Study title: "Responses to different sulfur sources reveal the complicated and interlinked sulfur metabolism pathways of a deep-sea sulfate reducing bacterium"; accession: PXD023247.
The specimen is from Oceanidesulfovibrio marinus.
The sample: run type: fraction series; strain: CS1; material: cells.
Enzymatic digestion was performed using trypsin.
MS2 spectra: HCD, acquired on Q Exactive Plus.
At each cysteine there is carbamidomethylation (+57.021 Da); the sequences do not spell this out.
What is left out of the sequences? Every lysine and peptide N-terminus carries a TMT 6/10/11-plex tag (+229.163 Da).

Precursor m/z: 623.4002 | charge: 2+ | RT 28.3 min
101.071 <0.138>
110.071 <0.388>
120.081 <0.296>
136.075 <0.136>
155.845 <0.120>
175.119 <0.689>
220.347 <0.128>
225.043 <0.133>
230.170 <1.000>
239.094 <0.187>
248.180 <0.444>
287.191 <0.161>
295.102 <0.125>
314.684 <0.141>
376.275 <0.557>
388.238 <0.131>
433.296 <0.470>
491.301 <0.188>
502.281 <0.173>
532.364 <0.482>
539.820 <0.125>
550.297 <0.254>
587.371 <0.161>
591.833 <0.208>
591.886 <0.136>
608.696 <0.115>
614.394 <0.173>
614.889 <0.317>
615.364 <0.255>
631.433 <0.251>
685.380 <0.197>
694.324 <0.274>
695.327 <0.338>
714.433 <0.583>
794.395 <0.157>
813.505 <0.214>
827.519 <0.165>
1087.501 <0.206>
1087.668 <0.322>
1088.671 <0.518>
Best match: GTNLVVGK (confidence 0.99)
Chemical formula: C50[13C]8H102N12[15N]2O15 | Share of listed intensity explained: 45% | Cleavages seen: 7 of 7 | Precursor neutral mass: 1244.786 Da | Specificity: one end was not made by the enzyme | Stretches of unproven order: none
Annotation: intact tag (230.17), b1 (287.19), y1 (376.28), b2 (388.24), y2 (433.30), b3 (502.28), y3 (532.36), a4 (587.37), precursor-H2O^2 (614.39), precursor-NH3^2 (614.89), b4 (615.36), y4 (631.43), b5 (714.43), b6 (813.51)